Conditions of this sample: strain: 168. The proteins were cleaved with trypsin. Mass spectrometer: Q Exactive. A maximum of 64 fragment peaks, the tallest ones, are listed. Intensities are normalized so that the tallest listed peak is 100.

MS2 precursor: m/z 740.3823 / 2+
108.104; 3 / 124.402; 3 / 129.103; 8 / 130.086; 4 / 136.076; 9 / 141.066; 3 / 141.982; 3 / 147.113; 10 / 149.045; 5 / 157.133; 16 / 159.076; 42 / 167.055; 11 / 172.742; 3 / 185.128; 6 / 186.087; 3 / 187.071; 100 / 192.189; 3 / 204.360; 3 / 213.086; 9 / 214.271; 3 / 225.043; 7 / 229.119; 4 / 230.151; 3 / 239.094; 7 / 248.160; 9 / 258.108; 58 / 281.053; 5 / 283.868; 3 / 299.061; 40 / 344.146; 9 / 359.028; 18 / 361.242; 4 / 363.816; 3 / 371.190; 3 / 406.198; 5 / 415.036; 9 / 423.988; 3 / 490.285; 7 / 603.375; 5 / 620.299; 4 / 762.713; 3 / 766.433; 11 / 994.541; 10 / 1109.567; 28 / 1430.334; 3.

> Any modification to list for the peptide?
No.

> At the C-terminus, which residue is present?
K, lysine.

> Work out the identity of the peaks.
[(129.103, "y1-H2O"), (130.086, "y1-NH3"), (136.076, "imm. Y"), (147.113, "y1"), (157.133, "internal-AL-CO"), (159.076, "a2"), (185.128, "internal-AL"), (187.071, "b2"), (229.119, "internal-LD"), (230.151, "y2-H2O"), (248.160, "y2"), (258.108, "b3"), (344.146, "internal-LDD"), (361.242, "y3"), (371.190, "b4"), (406.198, "internal-YLE"), (490.285, "y4"), (603.375, "y5"), (766.433, "y6"), (994.541, "y8"), (1109.567, "y9")]

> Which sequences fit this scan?
DAALDDLYLELTK
Chance of being right: 0.99

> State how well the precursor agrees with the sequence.
-0.3 ppm, based on a calculated m/z of 740.3825.

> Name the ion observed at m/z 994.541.
For m/z 994.541, the assignment is y8: the last 8 residues (DLYLELTK), charge 1+.